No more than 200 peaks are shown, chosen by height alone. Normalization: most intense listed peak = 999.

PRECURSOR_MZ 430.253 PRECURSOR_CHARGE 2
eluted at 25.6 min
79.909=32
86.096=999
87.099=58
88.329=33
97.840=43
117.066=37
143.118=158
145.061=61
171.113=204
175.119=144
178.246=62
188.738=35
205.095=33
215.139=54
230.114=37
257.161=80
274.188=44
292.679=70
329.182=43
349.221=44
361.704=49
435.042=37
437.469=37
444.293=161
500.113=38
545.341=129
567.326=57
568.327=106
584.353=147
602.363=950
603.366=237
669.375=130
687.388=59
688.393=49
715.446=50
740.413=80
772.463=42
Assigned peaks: 175.119 -> y1 +R | 274.188 -> y2 +V | 444.293 -> y4 +AV | 545.341 -> y5 +T | 602.363 -> y6 +G | 715.446 -> y7 +I | 772.463 -> y8 +G | 145.061 -> b2 +SG | 257.161 -> y2-NH3 | 584.353 -> y6-H2O | 292.679 -> y6-H2O(2+) | 349.221 -> y7-H2O(2+) | 117.066 -> a2 | 143.118 -> internal GI-CO | 171.113 -> internal GI | 230.114 -> internal GTA | 329.182 -> internal GIGT | 86.096 -> imm. L/I | 87.099 -> imm. L/I isotope | 603.366 -> y6 isotope
Best candidate: SGIGTAVVR
Reliability: 99%
Mods: none | Bond coverage: 7 of 8 | Observed mass: 858.491 Da | Order taken from the database: A6-V7

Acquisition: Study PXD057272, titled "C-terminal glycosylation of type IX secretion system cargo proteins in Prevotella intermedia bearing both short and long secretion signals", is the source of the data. Biological source: Prevotella intermedia ATCC 25611 = DSM 20706. Conditions of this sample: strain: ATCC 25611; medium: brain-heart infusion and tryptic soy broth with hemin, vitamin K and cysteine; time: 24 h growth. Proteins were subjected to digestion with trypsin. MS instrument: Orbitrap Fusion Lumos.